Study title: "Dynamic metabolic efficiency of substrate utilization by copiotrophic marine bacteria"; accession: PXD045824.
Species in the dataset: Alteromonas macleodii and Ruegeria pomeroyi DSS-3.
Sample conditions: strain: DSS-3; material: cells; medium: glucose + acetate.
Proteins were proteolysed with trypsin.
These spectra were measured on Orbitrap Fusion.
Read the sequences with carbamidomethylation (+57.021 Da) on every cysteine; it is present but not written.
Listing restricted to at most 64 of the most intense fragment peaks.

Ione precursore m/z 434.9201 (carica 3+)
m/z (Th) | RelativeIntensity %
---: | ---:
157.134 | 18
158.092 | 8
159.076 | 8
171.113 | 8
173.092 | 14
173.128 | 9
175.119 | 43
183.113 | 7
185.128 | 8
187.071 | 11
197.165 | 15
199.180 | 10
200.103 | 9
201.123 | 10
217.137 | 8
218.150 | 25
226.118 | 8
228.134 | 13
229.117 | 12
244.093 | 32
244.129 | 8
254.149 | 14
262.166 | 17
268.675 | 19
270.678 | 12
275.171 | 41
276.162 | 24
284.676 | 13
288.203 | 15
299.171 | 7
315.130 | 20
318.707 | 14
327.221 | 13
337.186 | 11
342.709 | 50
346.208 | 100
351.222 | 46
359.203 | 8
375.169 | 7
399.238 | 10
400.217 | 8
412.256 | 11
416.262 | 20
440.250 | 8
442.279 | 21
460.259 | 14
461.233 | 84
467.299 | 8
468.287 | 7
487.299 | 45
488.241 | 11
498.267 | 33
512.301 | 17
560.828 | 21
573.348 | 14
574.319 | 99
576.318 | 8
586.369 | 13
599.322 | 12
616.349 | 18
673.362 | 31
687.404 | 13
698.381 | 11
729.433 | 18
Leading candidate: KIKDMILDAGAK 99%
Precursor mass error: +0.6 ppm
Share of listed intensity explained: 40%
Protein: Amidophosphoribosyltransferase (purF, Q5LQ19)
Taxon: Ruegeria pomeroyi
Observed mass: 1301.738 Da
Assignments: {"y4": 346.21, "y6": 574.32, "y5": 461.23, "y3": 275.17, "int. DAG": 244.09, "y2": 218.15, "int. DAGA": 315.13, "b5": 616.35, "b6": 729.43, "y7": 687.40, "b5-NH3": 599.32, "y2-NH3": 201.12, "int. AGA": 200.10, "b4-H2O": 467.30, "int. KDM": 375.17, "b4-NH3": 468.29}